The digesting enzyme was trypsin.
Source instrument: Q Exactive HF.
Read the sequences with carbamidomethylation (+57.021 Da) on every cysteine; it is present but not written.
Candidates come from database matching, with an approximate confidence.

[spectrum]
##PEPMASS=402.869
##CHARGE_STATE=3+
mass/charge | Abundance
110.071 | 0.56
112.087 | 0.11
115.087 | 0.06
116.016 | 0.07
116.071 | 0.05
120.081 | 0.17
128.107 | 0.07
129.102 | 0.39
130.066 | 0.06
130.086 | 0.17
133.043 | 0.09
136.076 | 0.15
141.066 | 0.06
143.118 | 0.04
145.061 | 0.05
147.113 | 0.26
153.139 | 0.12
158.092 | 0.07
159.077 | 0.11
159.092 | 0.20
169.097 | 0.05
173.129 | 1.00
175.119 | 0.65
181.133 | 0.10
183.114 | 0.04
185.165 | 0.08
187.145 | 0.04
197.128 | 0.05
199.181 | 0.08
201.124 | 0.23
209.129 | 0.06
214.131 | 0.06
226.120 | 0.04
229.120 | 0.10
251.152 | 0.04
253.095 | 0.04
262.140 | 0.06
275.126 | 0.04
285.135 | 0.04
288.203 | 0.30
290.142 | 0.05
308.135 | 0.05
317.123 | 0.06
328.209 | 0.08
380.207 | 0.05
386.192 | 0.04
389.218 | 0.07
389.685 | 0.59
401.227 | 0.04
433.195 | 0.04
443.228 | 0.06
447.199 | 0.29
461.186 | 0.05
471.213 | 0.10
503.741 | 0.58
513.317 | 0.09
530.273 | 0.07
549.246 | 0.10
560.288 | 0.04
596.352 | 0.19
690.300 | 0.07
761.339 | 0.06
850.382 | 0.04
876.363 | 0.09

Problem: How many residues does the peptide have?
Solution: It has 10 residues.

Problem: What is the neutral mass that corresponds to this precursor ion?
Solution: It comes to 1205.585 Da, via (m/z − 1.00728) × 3.

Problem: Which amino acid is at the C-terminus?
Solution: Arginine, symbol R.

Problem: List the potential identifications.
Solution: SLLDACESRR (99%)

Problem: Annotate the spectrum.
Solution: [(175.12, "y1"), (389.69, "y6++"), (447.20, "y7++"), (503.74, "y8++"), (560.29, "y9++"), (201.12, "b2"), (158.09, "y1-NH3"), (401.23, "y3-NH3"), (530.27, "y4-NH3"), (690.30, "y5-NH3"), (761.34, "y6-NH3"), (183.11, "b2-H2O"), (173.13, "a2"), (229.12, "int. LD"), (112.09, "immonium R-NH3"), (133.04, "immonium C(cam)")]

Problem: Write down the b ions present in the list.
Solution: b2.

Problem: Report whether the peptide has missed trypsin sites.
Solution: The missed-cleavage count is 1, with no cut after R9.

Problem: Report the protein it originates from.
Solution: Spectrin beta chain, non-erythrocytic 1 (SPTBN1, Q01082), residues 1895 to 1904.